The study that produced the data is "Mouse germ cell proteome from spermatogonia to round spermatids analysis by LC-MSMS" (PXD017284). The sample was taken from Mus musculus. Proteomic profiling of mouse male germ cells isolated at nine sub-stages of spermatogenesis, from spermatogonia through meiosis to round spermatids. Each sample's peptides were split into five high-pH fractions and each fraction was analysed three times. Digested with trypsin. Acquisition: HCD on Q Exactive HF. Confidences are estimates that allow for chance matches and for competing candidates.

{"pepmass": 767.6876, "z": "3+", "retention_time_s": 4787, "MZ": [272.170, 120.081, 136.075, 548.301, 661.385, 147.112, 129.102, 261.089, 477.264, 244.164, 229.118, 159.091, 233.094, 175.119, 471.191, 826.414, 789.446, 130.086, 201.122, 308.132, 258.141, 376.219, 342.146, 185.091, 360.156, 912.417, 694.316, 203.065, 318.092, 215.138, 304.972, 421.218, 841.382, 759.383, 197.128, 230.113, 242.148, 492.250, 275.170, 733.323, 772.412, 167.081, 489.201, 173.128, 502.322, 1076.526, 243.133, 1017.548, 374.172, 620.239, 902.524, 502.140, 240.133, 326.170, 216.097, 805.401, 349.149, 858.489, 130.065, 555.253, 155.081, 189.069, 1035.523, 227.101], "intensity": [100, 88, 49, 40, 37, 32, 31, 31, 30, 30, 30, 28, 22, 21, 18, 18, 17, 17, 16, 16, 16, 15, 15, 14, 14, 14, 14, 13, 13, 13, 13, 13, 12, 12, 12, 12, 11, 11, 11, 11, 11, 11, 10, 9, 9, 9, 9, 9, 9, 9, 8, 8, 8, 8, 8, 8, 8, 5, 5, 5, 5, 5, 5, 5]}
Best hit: EMVEMLFSDDSDLQLATTQK 99%
Modifications: none
Elemental formula: C97H157N23O37S2
Calculated mass: 2300.0552 Da
Precursor mass error: -6.2 ppm
Share of listed intensity explained: 54%
Cleavages seen: 14 of 19
Protein match: Importin subunit alpha-7 (Kpna6, O35345)
Neutral mass: 2300.041 Da
Residues whose order the peaks leave open: E1-M2, F7-S11
Fragment matches: 120.081 Imm-F | 548.301 y5 | 661.385 y6 | 147.112 y1 | 129.102 y1-H2O | 261.089 b2 | 477.264 y4 | 229.118 int(VE) | 233.094 a2 | 471.191 b4-H2O | 789.446 y7 | 130.086 y1-NH3 | 201.122 int(VE-CO) | 258.141 y2-NH3 | 376.219 y3 | 342.146 b3-H2O | 360.156 b3 | 203.065 int(SD) | 318.092 int(SDD) | 230.113 int(TQ) | 242.148 int(LQ) | 275.170 y2 | 733.323 b6 | 772.412 y7-NH3 | 489.201 b4 | 1017.548 y9 | 374.172 int(EML) | 620.239 b5 | 902.524 y8